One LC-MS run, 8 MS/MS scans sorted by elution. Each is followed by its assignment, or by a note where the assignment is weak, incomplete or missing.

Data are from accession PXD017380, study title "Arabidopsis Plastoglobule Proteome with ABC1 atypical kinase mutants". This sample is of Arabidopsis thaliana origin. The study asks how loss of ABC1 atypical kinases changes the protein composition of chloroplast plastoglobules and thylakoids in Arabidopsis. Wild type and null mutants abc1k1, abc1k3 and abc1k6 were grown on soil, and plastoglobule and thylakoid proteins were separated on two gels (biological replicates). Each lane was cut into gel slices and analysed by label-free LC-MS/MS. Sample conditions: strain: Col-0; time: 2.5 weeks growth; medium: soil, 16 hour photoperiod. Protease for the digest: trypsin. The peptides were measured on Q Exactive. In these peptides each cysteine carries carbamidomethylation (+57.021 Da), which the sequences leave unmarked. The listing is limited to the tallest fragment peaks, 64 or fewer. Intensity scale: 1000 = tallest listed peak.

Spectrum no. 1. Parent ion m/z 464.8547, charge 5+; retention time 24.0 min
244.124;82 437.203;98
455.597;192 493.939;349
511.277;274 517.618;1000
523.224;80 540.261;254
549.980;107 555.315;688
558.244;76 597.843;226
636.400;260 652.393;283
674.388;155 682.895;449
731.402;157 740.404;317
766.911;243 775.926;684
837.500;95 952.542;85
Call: EGQSVGVIADGIDKNGKPH[Oxidation]KVR (confidence 0.25); or EGQSVGVIADGIDKNGKP[Oxidation]HKVR (confidence 0.15)
The doubt is over which residue is modified.
Precursor neutral mass: 2319.237 Da
Annotation, taking the likeliest candidate: 455.597 [y12+++] | 493.939 [y13+++] | 517.618 [y14+++] | 555.315 [y15+++] | 558.244 [b6] | 597.843 [y10++] | 652.393 [y5] | 674.388 [y12-NH3++] | 682.895 [y12++] | 731.402 [y13-H2O++] | 740.404 [y13++] | 766.911 [y14-H2O++] | 775.926 [y14++] | 837.500 [y7]

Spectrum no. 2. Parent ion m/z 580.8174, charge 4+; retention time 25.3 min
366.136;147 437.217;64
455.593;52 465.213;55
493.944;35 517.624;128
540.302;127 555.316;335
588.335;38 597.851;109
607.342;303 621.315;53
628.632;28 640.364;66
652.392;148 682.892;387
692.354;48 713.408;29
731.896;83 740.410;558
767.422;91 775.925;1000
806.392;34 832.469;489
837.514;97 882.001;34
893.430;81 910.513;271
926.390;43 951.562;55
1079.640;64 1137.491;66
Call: EGQSVGVIADGIDKNGKPH[Oxidation]KVR (confidence 0.45); or EGQSVGVIADGIDKNGKP[Oxidation]HKVR (confidence 0.30)
The doubt is over which residue is modified.
Precursor neutral mass: 2319.240 Da
Annotation, taking the likeliest candidate: 455.593 [y12+++] | 493.944 [y13+++] | 517.624 [y14+++] | 555.316 [y15+++] | 588.335 [y16+++] | 607.342 [y17+++] | 640.364 [y18+++] | 652.392 [y5] | 682.892 [y12++] | 731.896 [y13-NH3++] | 740.410 [y13++] | 767.422 [y14-NH3++] | 775.925 [y14++] | 832.469 [y15++] | 837.514 [y7] | 882.001 [y16++] | 910.513 [y17++] | 951.562 [y8] | 1079.640 [y9]

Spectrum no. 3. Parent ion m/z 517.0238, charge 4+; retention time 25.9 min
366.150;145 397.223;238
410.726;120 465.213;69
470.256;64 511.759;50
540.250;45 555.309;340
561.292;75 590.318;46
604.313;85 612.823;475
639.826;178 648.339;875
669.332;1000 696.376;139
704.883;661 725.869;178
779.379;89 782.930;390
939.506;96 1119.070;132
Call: EGQSVGVIADGIDKNGKPH[Oxidation]K (confidence 0.25); or EGQSVGVIADGIDKNGKP[Oxidation]HK (confidence 0.15)
The doubt is over which residue is modified.
Precursor neutral mass: 2064.066 Da
Annotation, taking the likeliest candidate: 397.223 [y3] | 470.256 [y8++] | 540.250 [b6-H2O] | 555.309 [y10++] | 604.313 [y11-NH3++] | 612.823 [y11++] | 639.826 [y12-NH3++] | 648.339 [y12++] | 696.376 [y6] | 704.883 [y13++] | 782.930 [y15++] | 939.506 [y8]

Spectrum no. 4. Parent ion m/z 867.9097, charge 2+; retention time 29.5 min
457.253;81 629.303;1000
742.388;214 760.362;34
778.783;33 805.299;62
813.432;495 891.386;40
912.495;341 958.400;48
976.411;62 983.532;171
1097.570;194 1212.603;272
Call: GGSTGYDNAVALPAGGRGD (confidence 0.90)
Modified residues: none
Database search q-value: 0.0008
Precursor neutral mass: 1733.805 Da
Residues whose order the peaks leave open: G1-Y6, P13-D19
Annotation: 629.303 [y7] | 742.388 [y8] | 813.432 [y9] | 912.495 [y10] | 976.411 [b11-NH3] | 983.532 [y11] | 1097.570 [y12] | 1212.603 [y13]

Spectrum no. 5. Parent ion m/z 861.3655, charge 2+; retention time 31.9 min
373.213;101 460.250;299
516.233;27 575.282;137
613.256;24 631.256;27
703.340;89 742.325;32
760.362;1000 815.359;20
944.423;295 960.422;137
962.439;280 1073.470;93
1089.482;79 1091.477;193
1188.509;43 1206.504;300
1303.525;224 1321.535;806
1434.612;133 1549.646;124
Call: ATDIDDEW[Oxidation]GQDGVER (confidence 0.90)
Modified residues: oxidation on W8
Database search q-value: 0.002
Precursor neutral mass: 1720.716 Da
Residues whose order the peaks leave open: A1-T2, G12-R15
Annotation: 460.250 [y4] | 516.233 [b5] | 575.282 [y5] | 613.256 [b6-H2O] | 631.256 [b6] | 703.340 [y6] | 760.362 [y7] | 944.423 [y8-H2O] | 962.439 [y8] | 1073.470 [y9-H2O] | 1091.477 [y9] | 1188.509 [y10-H2O] | 1206.504 [y10] | 1303.525 [y11-H2O] | 1321.535 [y11] | 1434.612 [y12] | 1549.646 [y13]

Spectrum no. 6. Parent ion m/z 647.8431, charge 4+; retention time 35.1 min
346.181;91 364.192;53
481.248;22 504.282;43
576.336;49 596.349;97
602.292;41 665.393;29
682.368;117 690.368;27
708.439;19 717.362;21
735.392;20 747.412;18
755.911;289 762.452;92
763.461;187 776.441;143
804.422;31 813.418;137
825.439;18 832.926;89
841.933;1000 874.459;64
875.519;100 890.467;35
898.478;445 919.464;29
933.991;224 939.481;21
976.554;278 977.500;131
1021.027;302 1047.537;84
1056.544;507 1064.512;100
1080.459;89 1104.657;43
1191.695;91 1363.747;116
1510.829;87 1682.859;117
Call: LYSIASSAIGDFGDSKTVSLCVK[Methyl]R (confidence 0.70); or LYSIASSAIGDFGDSKTVSLCVKR[Methyl] (confidence 0.15)
The doubt is over which residue is modified.
Precursor neutral mass: 2587.343 Da
Annotation, taking the likeliest candidate: 346.181 [b3-H2O] | 364.192 [b3] | 504.282 [y13+++] | 576.336 [y4] | 596.349 [y10++] | 682.368 [y12++] | 755.911 [y13++] | 776.441 [y6] | 804.422 [y14-H2O++] | 813.418 [y14++] | 832.926 [y15-H2O++] | 841.933 [y15++] | 875.519 [y7] | 898.478 [y16++] | 933.991 [y17++] | 976.554 [y8] | 977.500 [y18++] | 1021.027 [y19++] | 1047.537 [y20-H2O++] | 1056.544 [y20++] | 1104.657 [y9] | 1191.695 [y10] | 1363.747 [y12] | 1510.829 [y13] | 1682.859 [y15]

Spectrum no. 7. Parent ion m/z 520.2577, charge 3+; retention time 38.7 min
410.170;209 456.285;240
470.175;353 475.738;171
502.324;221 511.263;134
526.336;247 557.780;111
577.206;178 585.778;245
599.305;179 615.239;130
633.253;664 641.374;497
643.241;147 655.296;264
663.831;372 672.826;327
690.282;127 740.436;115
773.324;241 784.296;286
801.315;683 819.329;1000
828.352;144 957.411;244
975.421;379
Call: DVKIQGVWYGQLE with an aluminium ion in place of three protons (+23.958 Da) (unlocalised) (confidence 0.45); or DVKIQGVWYGQIE plus an aluminium ion in place of three protons (+23.958 Da), site not determined (confidence 0.45)
The I/L forms fit the peaks equally well.
Precursor neutral mass: 1557.751 Da
Annotation, taking the likeliest candidate: 456.285 [b4] | 615.239 [y5-H2O] | 633.253 [y5] | 641.374 [b6] | 663.831 [y11-H2O++] | 672.826 [y11++] | 740.436 [b7] | 801.315 [y6-H2O] | 819.329 [y6] | 957.411 [y8-H2O] | 975.421 [y8]

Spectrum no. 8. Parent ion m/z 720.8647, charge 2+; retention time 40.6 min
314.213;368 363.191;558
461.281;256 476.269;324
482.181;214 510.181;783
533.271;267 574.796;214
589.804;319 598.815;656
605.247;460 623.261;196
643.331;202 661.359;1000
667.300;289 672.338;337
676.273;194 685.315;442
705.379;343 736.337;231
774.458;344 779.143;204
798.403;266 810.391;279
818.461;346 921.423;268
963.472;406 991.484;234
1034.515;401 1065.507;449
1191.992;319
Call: AEIGDLITQLESK with an aluminium ion in place of three protons (+23.958 Da); the site is not settled (confidence 0.40)
Precursor neutral mass: 1439.715 Da
Annotation: 363.191 [y3] | 476.269 [y4] | 482.181 [a5] | 510.181 [b5] | 605.247 [b6-H2O] | 623.261 [b6] | 705.379 [y6] | 736.337 [b7] | 818.461 [y7]